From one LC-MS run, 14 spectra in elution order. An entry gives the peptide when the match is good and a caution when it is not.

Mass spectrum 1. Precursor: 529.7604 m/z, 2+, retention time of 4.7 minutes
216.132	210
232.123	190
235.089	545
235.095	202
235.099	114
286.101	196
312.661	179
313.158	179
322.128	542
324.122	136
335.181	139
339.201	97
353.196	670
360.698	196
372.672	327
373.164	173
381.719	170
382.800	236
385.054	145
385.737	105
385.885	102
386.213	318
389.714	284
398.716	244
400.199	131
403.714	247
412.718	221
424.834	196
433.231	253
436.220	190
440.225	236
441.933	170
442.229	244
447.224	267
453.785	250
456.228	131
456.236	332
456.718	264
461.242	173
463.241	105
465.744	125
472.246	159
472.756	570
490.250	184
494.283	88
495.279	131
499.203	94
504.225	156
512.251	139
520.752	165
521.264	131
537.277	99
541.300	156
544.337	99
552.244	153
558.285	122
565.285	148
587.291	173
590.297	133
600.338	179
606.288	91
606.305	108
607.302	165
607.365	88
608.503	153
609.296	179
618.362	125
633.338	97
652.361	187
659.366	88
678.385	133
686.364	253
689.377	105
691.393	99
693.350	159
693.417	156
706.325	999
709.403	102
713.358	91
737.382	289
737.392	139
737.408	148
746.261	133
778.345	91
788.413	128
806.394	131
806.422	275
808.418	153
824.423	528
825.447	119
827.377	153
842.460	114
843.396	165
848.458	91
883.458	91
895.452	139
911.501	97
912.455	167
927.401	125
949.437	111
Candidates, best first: {"SKHPSSISSE": "99%"}
Share of listed intensity explained: 30%
Cleavages seen: 7 of 9
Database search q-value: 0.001
Order not fixed by the main ion series: S1-K2, P4-S5
Assigned peaks: 235.095 y2, 322.128 y3, 706.325 y7, 843.396 y8, 216.132 b2, 353.196 b3, 537.277 b5, 312.661 b6 2+, 737.392 b7, 824.423 b8, 412.718 b8 2+, 456.236 b9 2+, 504.225 y5-H2O, 335.181 b3-H2O, 606.305 b6-H2O, 806.422 b8-H2O, 403.714 b8-H2O 2+, 447.224 b9-H2O 2+, 709.403 a7, 520.752 precursor-H2O 2+

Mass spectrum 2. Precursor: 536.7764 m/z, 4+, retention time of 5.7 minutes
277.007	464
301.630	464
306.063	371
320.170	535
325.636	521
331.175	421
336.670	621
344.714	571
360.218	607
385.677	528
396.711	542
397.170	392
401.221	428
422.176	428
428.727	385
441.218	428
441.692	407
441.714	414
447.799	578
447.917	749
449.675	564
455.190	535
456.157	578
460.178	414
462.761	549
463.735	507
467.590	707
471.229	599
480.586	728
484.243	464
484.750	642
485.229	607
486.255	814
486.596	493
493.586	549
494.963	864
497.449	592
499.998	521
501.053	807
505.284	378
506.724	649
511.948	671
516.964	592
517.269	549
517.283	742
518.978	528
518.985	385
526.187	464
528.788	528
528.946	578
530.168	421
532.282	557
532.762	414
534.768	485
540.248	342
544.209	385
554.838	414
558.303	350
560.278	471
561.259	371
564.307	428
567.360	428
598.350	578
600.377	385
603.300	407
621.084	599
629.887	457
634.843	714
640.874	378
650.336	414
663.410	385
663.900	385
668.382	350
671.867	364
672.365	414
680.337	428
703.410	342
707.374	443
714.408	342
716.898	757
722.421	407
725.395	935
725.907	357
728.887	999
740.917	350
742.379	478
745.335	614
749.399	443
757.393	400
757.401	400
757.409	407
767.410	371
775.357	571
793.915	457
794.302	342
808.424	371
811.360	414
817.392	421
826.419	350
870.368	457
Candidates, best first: {"MRGSQAGGGM(+15.99)SSFKTRVKSR": "70%", "M(+15.99)RGSQAGGGMSSFKTRVKSR": "20%"}
The site of the modification is ambiguous.
Assigned peaks for the leading candidate: 554.838 y9 2+, 598.350 y10 2+, 671.867 y11 2+, 728.887 y13 2+, 486.255 y13 3+, 757.401 y14 2+, 528.946 y15 3+, 745.335 b8, 725.395 y14-CH4SO 2+, 532.282 precursor-H2O 4+, 672.365 y11 2+ isotope

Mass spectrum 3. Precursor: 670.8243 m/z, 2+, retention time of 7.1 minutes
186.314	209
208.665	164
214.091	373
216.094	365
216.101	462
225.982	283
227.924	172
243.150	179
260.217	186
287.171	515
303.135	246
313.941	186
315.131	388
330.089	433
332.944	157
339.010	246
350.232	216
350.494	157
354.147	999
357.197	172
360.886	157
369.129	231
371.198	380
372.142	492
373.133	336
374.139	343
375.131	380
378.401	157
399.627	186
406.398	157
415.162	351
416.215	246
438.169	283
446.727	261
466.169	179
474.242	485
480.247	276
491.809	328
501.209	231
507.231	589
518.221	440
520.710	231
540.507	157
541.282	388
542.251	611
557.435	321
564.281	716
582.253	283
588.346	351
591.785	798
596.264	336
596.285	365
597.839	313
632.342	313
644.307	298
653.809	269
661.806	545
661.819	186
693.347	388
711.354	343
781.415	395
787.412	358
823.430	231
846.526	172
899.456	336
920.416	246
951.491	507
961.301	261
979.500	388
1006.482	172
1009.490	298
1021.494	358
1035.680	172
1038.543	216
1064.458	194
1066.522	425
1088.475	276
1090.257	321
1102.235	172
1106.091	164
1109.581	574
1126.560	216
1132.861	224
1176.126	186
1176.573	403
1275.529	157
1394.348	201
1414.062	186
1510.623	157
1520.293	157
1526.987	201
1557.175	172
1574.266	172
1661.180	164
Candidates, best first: {"SQSSQLKSYGQQ": "99%"}
Share of listed intensity explained: 17%
Cleavages seen: 7 of 11
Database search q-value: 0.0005
Order not fixed by the main ion series: S1-Q2, L6-K7, S8-Y9
Assigned peaks: 582.253 y5, 823.430 y7, 951.491 y8, 216.101 b2, 303.135 b3, 518.221 b5, 1009.490 b9, 1066.522 b10, 315.131 y3-NH3, 1021.494 y9-NH3, 373.133 b4-NH3, 371.198 b7-H2O 2+, 1176.573 b11-H2O, 661.819 precursor-H2O 2+

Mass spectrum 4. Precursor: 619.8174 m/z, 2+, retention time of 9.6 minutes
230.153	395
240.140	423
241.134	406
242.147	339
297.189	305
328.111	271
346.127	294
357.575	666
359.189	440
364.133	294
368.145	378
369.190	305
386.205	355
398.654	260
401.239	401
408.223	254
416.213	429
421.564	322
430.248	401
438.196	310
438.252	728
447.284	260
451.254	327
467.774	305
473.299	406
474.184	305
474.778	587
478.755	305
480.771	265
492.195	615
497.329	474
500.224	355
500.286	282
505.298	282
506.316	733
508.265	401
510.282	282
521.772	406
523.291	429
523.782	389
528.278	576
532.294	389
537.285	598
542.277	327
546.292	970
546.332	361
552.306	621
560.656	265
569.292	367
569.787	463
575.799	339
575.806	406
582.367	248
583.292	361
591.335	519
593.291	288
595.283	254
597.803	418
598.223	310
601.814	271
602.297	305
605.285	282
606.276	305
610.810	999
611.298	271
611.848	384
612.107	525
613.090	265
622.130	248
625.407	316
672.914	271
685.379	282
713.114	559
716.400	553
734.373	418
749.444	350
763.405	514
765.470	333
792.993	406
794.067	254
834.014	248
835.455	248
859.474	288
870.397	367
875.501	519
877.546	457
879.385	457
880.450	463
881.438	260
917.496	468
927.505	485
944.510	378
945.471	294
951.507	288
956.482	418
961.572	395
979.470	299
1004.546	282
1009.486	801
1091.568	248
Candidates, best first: {"TKEKFLQSEE": "99%"}
Share of listed intensity explained: 23%
Cleavages seen: 7 of 9
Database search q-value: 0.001
Order not fixed by the main ion series: K4-F5, S8-E9
Assigned peaks: 364.133 y3, 492.195 y4, 605.285 y5, 880.450 y7, 1009.486 y8, 569.292 y9 2+, 230.153 b2, 359.189 b3, 875.501 b7, 438.252 b7 2+, 1091.568 b9, 546.292 b9 2+, 346.127 y3-H2O, 474.184 y4-H2O, 944.510 b8-H2O, 537.285 b9-H2O 2+, 610.810 precursor-H2O 2+, 611.298 precursor-NH3 2+

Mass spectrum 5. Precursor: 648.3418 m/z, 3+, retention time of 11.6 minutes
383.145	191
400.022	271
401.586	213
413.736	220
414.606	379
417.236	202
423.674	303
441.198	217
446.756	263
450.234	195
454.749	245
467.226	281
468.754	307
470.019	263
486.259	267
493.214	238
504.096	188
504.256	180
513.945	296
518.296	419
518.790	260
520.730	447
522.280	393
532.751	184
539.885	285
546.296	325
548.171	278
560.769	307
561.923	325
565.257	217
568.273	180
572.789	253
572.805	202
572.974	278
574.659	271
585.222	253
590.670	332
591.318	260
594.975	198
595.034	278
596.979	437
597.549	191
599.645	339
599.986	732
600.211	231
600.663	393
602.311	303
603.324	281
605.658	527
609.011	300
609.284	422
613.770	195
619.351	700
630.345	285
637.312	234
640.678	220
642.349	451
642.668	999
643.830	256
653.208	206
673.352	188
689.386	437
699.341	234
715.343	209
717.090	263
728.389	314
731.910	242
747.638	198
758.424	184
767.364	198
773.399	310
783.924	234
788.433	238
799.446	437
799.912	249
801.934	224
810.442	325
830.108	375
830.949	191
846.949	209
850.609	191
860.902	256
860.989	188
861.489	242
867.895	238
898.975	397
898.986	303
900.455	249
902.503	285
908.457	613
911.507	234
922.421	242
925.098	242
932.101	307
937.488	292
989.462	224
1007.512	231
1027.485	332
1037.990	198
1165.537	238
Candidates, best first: {"ATRTGLQAHVWRPGAGHQ": "90%"}
Share of listed intensity explained: 18%
Cleavages seen: 6 of 17
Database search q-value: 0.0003
Order not fixed by the main ion series: A1-A8, W11-R12, P13-A15, G16-H17
Assigned peaks: 908.457 y8, 1007.512 y9, 504.256 y9 2+, 572.789 y10 2+, 799.446 b8, 468.754 b9 2+, 518.296 b10 2+, 689.386 b12 2+, 801.934 b15 2+, 898.975 b17 2+, 602.311 b11-H2O 2+, 642.349 precursor-H2O 3+, 642.668 precursor-NH3 3+

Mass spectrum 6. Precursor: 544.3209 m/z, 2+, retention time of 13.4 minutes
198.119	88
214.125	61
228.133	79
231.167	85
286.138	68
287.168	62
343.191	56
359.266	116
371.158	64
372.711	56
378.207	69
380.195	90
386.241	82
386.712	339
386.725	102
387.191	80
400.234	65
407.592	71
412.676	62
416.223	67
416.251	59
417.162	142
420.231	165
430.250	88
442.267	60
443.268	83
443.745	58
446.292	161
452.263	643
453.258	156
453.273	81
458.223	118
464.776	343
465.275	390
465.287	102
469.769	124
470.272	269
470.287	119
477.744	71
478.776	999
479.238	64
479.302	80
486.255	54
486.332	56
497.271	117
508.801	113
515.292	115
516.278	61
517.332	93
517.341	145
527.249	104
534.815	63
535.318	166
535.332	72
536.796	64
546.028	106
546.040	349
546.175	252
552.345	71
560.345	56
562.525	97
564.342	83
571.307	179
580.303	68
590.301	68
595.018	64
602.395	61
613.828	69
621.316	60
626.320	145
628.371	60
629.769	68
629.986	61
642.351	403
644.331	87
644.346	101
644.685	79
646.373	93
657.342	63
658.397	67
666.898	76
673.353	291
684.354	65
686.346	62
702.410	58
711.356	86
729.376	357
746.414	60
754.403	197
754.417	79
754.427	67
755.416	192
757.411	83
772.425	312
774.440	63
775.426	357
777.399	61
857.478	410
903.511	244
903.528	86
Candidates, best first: {"AIKEEASKVL": "99%"}
Share of listed intensity explained: 40%
Cleavages seen: 9 of 9
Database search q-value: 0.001
Order not fixed by the main ion series: none
Assigned peaks: 231.167 y2, 359.266 y3, 446.292 y4, 517.332 y5, 646.373 y6, 775.426 y7, 903.511 y8, 452.263 y8 2+, 508.801 y9 2+, 442.267 b4, 571.307 b5, 642.351 b6, 729.376 b7, 857.478 b8, 478.776 b9 2+, 628.371 y6-H2O, 757.411 y7-H2O, 443.745 y8-NH3 2+, 711.356 b7-H2O, 420.231 b8-H2O 2+, 469.769 b9-H2O 2+, 535.318 precursor-H2O 2+, 386.241 internal ASKV, 417.162 internal EEAS, 458.223 internal KEEA

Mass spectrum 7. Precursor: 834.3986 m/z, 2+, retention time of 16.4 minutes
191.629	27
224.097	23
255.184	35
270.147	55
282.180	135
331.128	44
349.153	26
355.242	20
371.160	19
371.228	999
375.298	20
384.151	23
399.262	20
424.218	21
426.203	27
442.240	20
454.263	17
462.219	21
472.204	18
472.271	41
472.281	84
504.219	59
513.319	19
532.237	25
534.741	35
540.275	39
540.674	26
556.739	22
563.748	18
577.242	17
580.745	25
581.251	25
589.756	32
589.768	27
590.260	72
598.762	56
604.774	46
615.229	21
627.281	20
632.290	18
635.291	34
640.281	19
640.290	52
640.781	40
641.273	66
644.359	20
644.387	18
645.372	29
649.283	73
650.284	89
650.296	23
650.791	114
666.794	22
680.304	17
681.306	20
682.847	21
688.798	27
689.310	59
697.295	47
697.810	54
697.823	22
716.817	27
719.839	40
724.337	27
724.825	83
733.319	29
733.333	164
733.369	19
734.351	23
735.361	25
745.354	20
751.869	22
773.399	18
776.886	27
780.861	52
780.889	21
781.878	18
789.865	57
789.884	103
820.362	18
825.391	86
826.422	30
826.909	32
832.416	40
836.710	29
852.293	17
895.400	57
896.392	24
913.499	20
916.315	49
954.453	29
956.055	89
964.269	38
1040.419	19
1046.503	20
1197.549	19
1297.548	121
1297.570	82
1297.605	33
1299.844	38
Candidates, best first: {"RTSDYGQSETATPALA": "99%"}
Share of listed intensity explained: 50%
Cleavages seen: 8 of 15
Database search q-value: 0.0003
Order not fixed by the main ion series: R1-G6, Q7-S8, T10-A11
Assigned peaks: 371.228 y4, 472.281 y5, 644.359 y7, 773.399 y8, 680.304 b6, 895.400 b8, 598.762 b11 2+, 1297.570 b12, 649.283 b12 2+, 697.810 b13 2+, 733.333 b14 2+, 789.865 b15 2+, 454.263 y5-H2O, 589.756 b11-H2O 2+, 590.260 b11-NH3 2+, 640.281 b12-H2O 2+, 640.781 b12-NH3 2+, 688.798 b13-H2O 2+, 689.310 b13-NH3 2+, 724.337 b14-H2O 2+, 724.825 b14-NH3 2+, 780.861 b15-H2O 2+, 825.391 precursor-H2O 2+, 270.147 internal ATP, 282.180 internal PAL, 349.153 internal YGQ

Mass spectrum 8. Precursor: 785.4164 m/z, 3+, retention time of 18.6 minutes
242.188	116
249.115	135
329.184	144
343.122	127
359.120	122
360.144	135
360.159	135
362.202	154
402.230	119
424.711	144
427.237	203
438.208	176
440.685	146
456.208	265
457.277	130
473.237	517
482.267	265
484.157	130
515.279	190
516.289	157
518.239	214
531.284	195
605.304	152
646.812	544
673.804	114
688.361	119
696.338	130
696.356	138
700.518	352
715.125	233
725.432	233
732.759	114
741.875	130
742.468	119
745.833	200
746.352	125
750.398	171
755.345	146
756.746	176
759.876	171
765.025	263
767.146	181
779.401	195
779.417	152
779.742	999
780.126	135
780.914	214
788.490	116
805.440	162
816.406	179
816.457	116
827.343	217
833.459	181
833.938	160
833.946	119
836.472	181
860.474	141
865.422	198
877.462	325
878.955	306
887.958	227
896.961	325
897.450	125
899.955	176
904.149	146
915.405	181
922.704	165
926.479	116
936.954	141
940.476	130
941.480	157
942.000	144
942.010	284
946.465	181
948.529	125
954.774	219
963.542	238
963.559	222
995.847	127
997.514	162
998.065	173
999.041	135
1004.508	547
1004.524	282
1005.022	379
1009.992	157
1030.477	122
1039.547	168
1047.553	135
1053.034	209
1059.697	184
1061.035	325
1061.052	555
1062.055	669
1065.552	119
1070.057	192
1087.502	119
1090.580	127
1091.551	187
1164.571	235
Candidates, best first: {"SSGQLKSGGSAFGQVKSSVSQIKS": "99%"}
Share of listed intensity explained: 31%
Cleavages seen: 13 of 23
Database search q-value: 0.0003
Order not fixed by the main ion series: G3-Q4, G9-G13, K16-V19, K23-S24
Assigned peaks: 963.542 y9, 805.440 y16 2+, 833.938 y17 2+, 877.462 y18 2+, 998.065 y20 2+, 1090.580 y22 2+, 473.237 b5, 688.361 b7, 1164.571 b13, 646.812 b14 2+, 696.356 b15 2+, 896.961 b19 2+, 940.476 b20 2+, 1004.508 b21 2+, 1061.052 b22 2+, 457.277 y4-H2O, 343.122 b4-NH3, 456.208 b5-NH3, 887.958 b19-H2O 2+, 779.417 precursor-H2O 3+, 779.742 precursor-NH3 3+, 329.184 internal SQI

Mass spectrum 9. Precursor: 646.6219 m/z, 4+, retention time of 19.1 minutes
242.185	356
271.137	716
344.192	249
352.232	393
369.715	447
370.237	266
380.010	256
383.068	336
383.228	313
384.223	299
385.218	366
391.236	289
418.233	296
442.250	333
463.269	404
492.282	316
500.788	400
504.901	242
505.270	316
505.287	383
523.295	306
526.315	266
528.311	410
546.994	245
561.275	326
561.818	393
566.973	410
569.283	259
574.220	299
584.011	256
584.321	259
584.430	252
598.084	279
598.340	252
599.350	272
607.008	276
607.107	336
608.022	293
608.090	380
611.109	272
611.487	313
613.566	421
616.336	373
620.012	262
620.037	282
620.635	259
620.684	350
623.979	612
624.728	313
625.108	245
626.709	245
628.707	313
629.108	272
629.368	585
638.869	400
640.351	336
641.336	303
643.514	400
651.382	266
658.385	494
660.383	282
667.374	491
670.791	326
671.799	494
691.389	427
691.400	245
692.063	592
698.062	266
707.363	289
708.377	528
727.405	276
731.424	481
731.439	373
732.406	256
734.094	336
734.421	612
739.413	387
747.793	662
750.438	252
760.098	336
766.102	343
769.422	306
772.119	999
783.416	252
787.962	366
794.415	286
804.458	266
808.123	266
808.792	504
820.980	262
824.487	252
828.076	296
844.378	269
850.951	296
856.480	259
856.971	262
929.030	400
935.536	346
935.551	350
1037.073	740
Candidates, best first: {"AAQLKSQPGQLKTIGQVKSQTMLK": "99%"}
Share of listed intensity explained: 20%
Cleavages seen: 12 of 23
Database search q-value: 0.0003
Order not fixed by the main ion series: A1-Q3, P8-Q10, T13-V17, S19-Q20, M22-K24
Assigned peaks: 391.236 y3, 492.282 y4, 707.363 y6, 418.233 y7 2+, 667.374 y12 2+, 731.424 y13 2+, 787.962 y14 2+, 929.030 y17 2+, 691.389 y19 3+, 734.094 y20 3+, 271.137 b3, 384.223 b4, 599.350 b6, 727.405 b7, 505.270 b10 2+, 561.818 b11 2+, 698.062 b20 3+, 242.185 y2-H2O, 523.295 y9-NH3 2+

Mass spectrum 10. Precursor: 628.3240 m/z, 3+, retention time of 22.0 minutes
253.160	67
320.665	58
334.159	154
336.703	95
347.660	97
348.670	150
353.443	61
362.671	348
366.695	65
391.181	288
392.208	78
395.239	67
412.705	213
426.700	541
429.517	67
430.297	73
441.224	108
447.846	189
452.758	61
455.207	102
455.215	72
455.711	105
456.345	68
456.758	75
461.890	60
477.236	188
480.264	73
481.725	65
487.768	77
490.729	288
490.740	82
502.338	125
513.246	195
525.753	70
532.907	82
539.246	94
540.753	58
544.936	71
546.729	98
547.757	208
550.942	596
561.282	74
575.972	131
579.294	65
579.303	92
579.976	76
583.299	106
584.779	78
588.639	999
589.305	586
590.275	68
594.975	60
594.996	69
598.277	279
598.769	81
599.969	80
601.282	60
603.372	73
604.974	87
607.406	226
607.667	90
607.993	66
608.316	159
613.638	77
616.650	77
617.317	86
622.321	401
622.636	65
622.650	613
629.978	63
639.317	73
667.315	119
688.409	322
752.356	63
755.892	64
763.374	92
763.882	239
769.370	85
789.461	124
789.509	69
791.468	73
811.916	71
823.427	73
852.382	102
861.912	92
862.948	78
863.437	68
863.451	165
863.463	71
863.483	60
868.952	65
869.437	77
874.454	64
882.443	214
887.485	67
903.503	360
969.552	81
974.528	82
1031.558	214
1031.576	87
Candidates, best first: {"SAAKGDHGGAGANTWRLLT": "99%"}
Share of listed intensity explained: 39%
Cleavages seen: 13 of 18
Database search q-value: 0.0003
Order not fixed by the main ion series: S1-A2, A3-K4, G5-H7
Assigned peaks: 502.338 y4, 688.409 y5, 789.461 y6, 395.239 y6 2+, 903.503 y7, 974.528 y8, 487.768 y8 2+, 1031.558 y9, 763.374 y15 2+, 862.948 y17 2+, 667.315 b7, 334.159 b7 2+, 362.671 b8 2+, 391.181 b9 2+, 852.382 b10, 426.700 b10 2+, 455.215 b11 2+, 490.729 b12 2+, 547.757 b13 2+, 598.277 b14 2+, 769.370 b16 2+, 882.443 b18 2+, 481.725 b12-H2O 2+, 539.246 b13-NH3 2+, 639.317 a7, 622.321 precursor-H2O 3+, 622.650 precursor-NH3 3+

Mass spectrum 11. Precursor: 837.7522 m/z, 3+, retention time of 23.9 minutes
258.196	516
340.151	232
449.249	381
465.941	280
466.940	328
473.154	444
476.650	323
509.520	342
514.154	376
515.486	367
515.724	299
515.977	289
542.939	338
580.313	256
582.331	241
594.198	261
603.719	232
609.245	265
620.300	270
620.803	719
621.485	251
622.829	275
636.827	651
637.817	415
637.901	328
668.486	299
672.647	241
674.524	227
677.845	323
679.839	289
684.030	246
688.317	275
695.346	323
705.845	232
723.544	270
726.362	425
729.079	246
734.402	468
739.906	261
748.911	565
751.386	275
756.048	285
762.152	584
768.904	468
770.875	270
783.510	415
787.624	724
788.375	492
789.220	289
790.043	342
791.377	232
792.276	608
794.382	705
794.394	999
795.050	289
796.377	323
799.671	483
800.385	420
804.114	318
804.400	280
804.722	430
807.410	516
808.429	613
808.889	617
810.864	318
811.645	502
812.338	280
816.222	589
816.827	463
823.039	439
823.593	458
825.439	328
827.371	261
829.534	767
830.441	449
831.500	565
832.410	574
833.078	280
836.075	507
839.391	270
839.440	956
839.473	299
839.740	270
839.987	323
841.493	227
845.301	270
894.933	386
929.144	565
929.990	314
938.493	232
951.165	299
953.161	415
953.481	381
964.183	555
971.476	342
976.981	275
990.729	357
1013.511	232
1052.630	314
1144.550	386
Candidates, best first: {"VQEQQRKNFNPGNYFTKGGADL": "60%"}
Assigned peaks: 808.429 y8, 971.476 y9, 620.300 y12 2+, 804.722 y21 3+, 449.249 b7 2+, 636.827 b10 2+, 770.875 b13 2+, 953.481 y9-H2O, 340.151 b3-NH3, 751.386 b6-H2O

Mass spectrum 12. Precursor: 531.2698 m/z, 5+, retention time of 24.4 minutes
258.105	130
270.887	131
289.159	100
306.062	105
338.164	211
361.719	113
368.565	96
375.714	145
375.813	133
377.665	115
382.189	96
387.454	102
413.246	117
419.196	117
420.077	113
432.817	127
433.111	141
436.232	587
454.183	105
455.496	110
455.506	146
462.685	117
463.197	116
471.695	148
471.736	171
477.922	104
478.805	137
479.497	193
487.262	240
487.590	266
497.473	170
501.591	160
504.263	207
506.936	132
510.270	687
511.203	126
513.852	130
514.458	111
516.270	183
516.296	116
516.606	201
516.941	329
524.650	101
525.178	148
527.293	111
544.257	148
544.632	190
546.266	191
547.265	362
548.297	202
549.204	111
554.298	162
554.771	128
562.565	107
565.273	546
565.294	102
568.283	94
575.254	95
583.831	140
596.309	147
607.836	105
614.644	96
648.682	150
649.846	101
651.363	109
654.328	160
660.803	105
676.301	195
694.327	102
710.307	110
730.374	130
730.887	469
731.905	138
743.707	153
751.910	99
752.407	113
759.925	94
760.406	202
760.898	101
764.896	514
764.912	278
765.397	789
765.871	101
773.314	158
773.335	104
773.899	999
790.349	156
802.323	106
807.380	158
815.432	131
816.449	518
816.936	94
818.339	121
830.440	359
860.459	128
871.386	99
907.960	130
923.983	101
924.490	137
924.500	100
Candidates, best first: {"(+42.01)-TTHRLVMVRHGESLWNQENRF": "90%"}
Share of listed intensity explained: 35%
Cleavages seen: 8 of 20
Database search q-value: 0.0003
Order not fixed by the main ion series: T1-L5, M7-E12, N16-Q17, N19-F21
Assigned peaks: 436.232 y3, 565.273 y4, 807.380 y6, 651.363 b5, 375.714 b6 2+, 730.374 b12 2+, 487.262 b12 3+, 773.899 b13 2+, 516.270 b13 3+, 830.440 b14 2+, 419.196 y3-NH3, 547.265 y4-H2O, 676.301 y5-NH3, 338.164 y5-H2O 2+, 790.349 y6-NH3, 764.896 b13-H2O 2+, 765.397 b13-NH3 2+, 516.606 b13 3+ isotope, 516.941 b13 3+ 2nd isotope

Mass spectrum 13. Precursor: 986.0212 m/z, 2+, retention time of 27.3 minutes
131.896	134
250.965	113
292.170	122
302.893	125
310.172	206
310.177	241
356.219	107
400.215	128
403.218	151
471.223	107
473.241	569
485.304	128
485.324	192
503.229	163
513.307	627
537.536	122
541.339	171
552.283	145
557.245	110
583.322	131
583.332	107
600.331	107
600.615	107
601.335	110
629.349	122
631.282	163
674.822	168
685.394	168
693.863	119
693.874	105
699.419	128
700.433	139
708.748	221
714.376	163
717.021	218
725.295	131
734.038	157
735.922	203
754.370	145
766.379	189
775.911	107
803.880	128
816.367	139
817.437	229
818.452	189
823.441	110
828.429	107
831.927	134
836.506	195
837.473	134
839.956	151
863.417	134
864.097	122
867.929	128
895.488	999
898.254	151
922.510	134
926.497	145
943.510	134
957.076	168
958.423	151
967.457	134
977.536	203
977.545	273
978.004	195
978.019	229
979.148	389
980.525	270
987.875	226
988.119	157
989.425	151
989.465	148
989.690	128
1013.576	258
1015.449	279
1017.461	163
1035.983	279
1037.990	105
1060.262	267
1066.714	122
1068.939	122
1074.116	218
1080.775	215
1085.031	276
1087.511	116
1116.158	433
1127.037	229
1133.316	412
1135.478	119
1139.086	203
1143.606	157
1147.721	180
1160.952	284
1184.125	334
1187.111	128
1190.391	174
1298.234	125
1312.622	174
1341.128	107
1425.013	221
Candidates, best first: {"(+42.01)-SAKAISEQTGKELLYKY": "99%"}
Share of listed intensity explained: 17%
Cleavages seen: 9 of 16
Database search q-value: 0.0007
Order not fixed by the main ion series: S1-A4, E7-T9, G10-K11
Assigned peaks: 310.177 y2, 473.241 y3, 699.419 y5, 1013.576 y8, 400.215 b4, 513.307 b5, 600.331 b6, 1143.606 b11, 895.488 b16 2+

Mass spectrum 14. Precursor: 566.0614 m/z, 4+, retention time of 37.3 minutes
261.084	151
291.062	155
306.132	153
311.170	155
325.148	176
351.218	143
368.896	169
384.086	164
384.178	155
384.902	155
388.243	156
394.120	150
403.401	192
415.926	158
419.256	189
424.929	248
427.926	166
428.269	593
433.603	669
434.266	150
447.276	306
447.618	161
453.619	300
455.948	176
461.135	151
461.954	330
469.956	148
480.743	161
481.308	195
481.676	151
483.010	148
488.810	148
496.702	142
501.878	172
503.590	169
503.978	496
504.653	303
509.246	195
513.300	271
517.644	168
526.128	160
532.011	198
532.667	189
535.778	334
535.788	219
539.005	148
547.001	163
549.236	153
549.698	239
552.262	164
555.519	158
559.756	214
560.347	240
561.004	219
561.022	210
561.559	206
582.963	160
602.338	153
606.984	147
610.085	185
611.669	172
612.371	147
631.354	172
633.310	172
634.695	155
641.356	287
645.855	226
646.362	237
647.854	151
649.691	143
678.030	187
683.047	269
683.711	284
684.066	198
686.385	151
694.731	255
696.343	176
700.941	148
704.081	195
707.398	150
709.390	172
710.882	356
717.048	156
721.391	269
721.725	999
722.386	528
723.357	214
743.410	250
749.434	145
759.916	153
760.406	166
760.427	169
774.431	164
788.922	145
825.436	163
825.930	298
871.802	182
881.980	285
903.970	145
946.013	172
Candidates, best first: {"VDGVKLMVEMEKKLEKGQSI": "90%"}
Share of listed intensity explained: 13%
Cleavages seen: 8 of 19
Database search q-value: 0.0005
Order not fixed by the main ion series: G3-V4, V8-E9, M10-K13, L14-I20
Assigned peaks: 774.431 y7, 645.855 y11 2+, 759.916 y13 2+, 825.436 y14 2+, 881.980 y15 2+, 946.013 y16 2+, 683.047 y18 3+, 721.391 y19 3+, 612.371 b6, 743.410 b7, 561.559 precursor-H2O 4+, 646.362 y11 2+ isotope, 825.930 y14 2+ isotope

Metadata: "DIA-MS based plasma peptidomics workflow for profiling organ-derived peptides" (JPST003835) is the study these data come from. Organism(s): Mus musculus. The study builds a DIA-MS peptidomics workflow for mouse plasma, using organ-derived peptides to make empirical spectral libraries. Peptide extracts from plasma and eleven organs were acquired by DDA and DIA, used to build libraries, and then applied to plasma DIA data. Conditions of this sample: material: muscle; extract: endogenous peptide extract. Data were acquired on peptides that had not been treated with a protease. For these measurements the instrument was timsTOF HT.